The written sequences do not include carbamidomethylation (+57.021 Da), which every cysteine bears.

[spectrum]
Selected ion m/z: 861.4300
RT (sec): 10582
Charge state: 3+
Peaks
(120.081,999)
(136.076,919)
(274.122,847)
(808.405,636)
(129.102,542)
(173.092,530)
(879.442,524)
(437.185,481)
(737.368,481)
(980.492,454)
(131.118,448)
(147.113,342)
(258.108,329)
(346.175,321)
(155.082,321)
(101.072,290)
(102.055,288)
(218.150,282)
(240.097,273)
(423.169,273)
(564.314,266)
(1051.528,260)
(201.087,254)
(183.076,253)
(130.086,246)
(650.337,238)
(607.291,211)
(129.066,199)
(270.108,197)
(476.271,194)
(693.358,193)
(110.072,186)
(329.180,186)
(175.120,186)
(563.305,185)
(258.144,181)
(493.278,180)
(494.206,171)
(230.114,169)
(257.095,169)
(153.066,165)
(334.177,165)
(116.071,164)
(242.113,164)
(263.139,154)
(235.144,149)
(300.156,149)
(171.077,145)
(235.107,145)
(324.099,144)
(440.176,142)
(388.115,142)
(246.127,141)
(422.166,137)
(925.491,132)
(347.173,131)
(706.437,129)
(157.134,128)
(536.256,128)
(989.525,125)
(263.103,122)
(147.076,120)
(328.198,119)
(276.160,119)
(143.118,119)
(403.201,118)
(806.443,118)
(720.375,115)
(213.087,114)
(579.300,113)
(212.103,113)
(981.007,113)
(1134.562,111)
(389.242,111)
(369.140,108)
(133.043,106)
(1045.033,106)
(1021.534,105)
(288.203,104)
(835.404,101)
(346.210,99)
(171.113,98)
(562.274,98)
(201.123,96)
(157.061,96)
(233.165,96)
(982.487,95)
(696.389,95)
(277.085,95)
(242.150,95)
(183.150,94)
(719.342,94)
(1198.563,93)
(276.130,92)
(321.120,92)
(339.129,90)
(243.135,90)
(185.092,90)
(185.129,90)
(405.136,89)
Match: EASSTQQETIDRLTSQLEAFQAK with an M+1 precursor (prob. 90%)
Modifications: none; Calculated mass: 2580.2667 Da; Share of listed intensity explained: 30%; Cleavages seen: 12 of 22; Organism: Homo sapiens; Observed mass: 2581.268 Da (M+1 peak); Residues the ladder does not order: E1-A2, S3-Q6, E8-D11, R12-T14, S15-Q16
Labelled peaks:
- 101.072: immonium Q
- 102.055: a_1
- 120.081: immonium F
- 129.102: y_1-H2O
- 130.086: y_1-NH3
- 147.113: y_1
- 173.092: a_2
- 183.076: b_2-H2O
- 201.087: b_2
- 201.123: y_2-NH3
- 218.150: y_2
- 270.108: b_3-H2O
- 328.198: y_3-H2O
- 329.180: y_3-NH3
- 346.210: y_3
- 347.173: AFQ internal
- 493.278: y_4
- 564.314: y_5
- 693.358: y_6
- 696.389: y_12²⁺
- 806.443: y_7
- 925.491: y_16²⁺
- 981.007: y_17-NH3²⁺
- 989.525: y_17²⁺
- 1021.534: y_9
- 1045.033: y_18-NH3²⁺

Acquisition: Species sampled: Homo sapiens. Sample conditions: material: peripheral blood mononuclear cells; treatment: inflammatory stimulation plus dexamethasone; extract: nuclear proteins; method: Q Exactive LC-MS/MS. The protease used was trypsin. Fragmentation type: HCD.